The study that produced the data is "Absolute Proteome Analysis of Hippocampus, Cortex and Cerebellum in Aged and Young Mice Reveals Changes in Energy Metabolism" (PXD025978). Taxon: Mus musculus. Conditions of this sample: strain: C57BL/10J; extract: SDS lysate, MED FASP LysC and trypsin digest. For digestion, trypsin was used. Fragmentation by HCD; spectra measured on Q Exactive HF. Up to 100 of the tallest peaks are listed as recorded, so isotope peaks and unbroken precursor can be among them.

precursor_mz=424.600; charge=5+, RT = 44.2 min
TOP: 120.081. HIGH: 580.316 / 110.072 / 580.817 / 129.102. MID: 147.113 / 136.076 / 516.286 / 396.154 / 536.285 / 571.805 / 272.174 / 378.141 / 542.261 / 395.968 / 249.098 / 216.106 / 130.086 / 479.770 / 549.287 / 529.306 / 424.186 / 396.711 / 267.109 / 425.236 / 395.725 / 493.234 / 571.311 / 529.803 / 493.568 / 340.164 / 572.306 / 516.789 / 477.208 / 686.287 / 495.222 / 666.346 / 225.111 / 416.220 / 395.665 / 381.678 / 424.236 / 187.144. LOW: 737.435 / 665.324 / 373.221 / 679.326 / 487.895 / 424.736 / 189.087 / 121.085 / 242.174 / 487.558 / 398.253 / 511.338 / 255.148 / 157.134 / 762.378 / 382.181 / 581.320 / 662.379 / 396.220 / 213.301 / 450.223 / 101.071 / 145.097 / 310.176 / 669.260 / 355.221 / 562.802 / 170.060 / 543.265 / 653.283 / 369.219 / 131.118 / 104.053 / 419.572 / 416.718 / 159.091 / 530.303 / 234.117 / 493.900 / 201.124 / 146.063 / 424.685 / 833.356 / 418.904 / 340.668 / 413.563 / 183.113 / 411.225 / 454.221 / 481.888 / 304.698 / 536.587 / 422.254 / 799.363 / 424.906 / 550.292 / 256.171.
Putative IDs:
1. EHEVFQRDGNDLHMTYK [very high]
PTMs: none
Molecular formula: C91H135N27O30S
Theoretical neutral mass: 2117.9589 Da
Matched intensity: 39%
Bonds covered: 11 of 16
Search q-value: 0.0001
Measured neutral mass: 2117.964 Da
Residues whose order the peaks leave open: E1-H2, Q6-N10
Fragment ions:
101.071	imm. Q
104.053	imm. M
110.072	imm. H
120.081	imm. F
121.085	imm. F isotope
129.102	y1-H2O
130.086	y1-NH3
136.076	imm. Y
147.113	y1
249.098	b2-H2O
267.109	b2
310.176	y2
340.164	y5++
340.668	y5++ isotope
378.141	b3-H2O
396.154	b3
396.711	y6++
411.225	y3
454.221	y7++
477.208	b4-H2O
493.234	y12+++
493.568	y12+++ isotope
493.900	y12+++ 2nd isotope
495.222	b4
542.261	y4
543.265	y4 isotope
679.326	y5
Likely also present: LQRLPEYTPR, charge 3, m/z 424.91; its peaks: y2 272.174, y3 373.221, b3 398.253, b4 511.338, y4 536.285, y5 665.324, b6 737.435, y6 762.378